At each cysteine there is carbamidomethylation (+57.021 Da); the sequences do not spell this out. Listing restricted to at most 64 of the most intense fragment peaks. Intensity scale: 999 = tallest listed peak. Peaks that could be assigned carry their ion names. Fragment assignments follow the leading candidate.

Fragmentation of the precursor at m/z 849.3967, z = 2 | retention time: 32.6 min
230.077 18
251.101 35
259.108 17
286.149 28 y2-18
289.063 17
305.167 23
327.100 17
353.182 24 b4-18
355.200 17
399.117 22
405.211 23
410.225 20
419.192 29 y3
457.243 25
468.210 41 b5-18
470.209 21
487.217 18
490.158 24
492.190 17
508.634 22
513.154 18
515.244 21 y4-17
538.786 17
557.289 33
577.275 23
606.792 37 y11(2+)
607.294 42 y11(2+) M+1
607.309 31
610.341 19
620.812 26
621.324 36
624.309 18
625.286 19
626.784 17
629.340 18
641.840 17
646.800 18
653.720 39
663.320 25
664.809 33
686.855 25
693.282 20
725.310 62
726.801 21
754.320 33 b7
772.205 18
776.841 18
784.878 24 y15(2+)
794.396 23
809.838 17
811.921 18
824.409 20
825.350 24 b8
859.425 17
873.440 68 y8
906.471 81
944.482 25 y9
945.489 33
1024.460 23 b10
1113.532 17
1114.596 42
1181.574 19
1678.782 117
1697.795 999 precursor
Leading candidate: EGALDHMAQAAALDER (prob. 0.90)
Elemental formula: C69H112N22O26S; Calculated mass: 1696.7839 Da; Mass error: -3.0 ppm; Intensity explained: 52%; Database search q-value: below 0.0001; From protein: histidine kinase (CCNA_03171, A0A0H3CCG2); Location: 205-220; Taxon: Caulobacter vibrioides; Order not fixed by the main ion series: G2-D5, H6-M7, Q9-A10, A11-L13, D14-R16

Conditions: The biological material was derived from Caulobacter vibrioides NA1000. Sample conditions: strain: NA1000; material: whole cells. Proteins were cut into peptides with trypsin. Run on timsTOF Pro.